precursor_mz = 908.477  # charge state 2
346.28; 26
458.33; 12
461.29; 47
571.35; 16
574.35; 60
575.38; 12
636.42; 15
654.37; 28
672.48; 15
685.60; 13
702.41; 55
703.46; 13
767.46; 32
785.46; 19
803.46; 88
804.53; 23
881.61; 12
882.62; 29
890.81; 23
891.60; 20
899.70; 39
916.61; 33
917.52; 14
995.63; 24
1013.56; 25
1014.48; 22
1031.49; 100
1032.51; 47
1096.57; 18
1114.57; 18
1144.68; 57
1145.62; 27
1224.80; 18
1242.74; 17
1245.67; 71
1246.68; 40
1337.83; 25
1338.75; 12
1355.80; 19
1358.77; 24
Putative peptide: LAGTDLTLDLTQIDNGR 99%
Modifications: none | Chemical formula: C76H130N22O29 | Calculated mass: 1814.9374 Da | Intensity explained: 88% | Bond coverage: 10 of 16 | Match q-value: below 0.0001 | Observed mass: 1814.939 Da | Stretches of unproven order: L1-D5, N15-R17
Identified fragments:
y9+: 1031.49
y7+: 803.46
y11+: 1245.67
y5+: 574.35
y10+: 1144.68
y6+: 702.41
y4+: 461.29
y9+ 13C: 1032.51
y11+ 13C: 1246.68
p-H2O++: 899.70
y8+: 916.61
b8-H2O+: 767.46
b7-H2O+: 654.37
y10+ 13C: 1145.62
y3+: 346.28
b10+: 1013.56
b13-H2O+: 1337.83
b10-H2O+: 995.63
y12+: 1358.77
y7+ 13C: 804.53
b8+: 785.46
b13+: 1355.80
b11-H2O+: 1096.57
b11+: 1114.57
b12-H2O+: 1224.80
b12+: 1242.74
b6+: 571.35
b7+: 672.48
y8+ 13C: 917.52
y6+ 13C: 703.46
b5+: 458.33
y5+ 13C: 575.38

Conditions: The study's record names Bathymodiolus thermophilus and Bathymodiolus azoricus. Sample details: material: gill tissue. Proteolysis: trypsin. MS2 resolution: low (0.5 m/z tolerance).